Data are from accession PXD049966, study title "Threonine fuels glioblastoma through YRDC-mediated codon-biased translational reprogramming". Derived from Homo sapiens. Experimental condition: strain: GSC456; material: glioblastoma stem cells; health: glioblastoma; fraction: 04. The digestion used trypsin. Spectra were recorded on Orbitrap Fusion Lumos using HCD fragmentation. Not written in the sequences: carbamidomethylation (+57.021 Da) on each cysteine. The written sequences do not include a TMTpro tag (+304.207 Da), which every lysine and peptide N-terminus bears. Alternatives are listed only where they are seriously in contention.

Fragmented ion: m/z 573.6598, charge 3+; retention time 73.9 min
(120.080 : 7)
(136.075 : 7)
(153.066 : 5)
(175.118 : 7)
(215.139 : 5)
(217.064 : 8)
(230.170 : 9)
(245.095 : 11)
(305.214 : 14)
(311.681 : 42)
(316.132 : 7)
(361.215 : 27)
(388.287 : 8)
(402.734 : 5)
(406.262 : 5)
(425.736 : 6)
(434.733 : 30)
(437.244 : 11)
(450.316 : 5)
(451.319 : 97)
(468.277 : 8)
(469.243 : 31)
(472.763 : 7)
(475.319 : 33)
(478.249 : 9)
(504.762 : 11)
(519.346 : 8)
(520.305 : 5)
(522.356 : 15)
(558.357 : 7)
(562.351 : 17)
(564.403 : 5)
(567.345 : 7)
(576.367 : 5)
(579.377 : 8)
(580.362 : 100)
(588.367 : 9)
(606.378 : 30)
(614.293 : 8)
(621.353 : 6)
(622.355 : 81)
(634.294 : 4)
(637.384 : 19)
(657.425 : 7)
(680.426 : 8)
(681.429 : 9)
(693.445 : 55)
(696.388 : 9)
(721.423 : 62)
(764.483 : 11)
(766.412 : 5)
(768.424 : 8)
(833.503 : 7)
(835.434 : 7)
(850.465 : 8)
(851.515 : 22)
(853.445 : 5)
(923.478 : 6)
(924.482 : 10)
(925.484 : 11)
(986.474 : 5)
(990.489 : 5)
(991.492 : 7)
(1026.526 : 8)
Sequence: GLM(+15.99)VM(+15.99)SAIEK 99%
Mods: oxidation on M3 and oxidation on M5
Elemental formula: C62[13C]14H133N13[15N]4O22S2
Theoretical neutral mass: 1717.9604 Da
Error: -1.6 ppm
Matched intensity: 51%
Bond coverage: 8 of 9
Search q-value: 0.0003
Observed mass: 1717.958 Da
Assigned peaks:
  305.214 cleaved tag
  451.319 y1
  475.319 b2
  558.357 b3-CH4SO
  562.351 y2-H2O
  580.362 y2
  622.355 b3
  657.425 b4-CH4SO
  693.445 y3
  721.423 b4
  764.483 y4
  833.503 y5-H2O
  851.515 y5
  1026.526 b7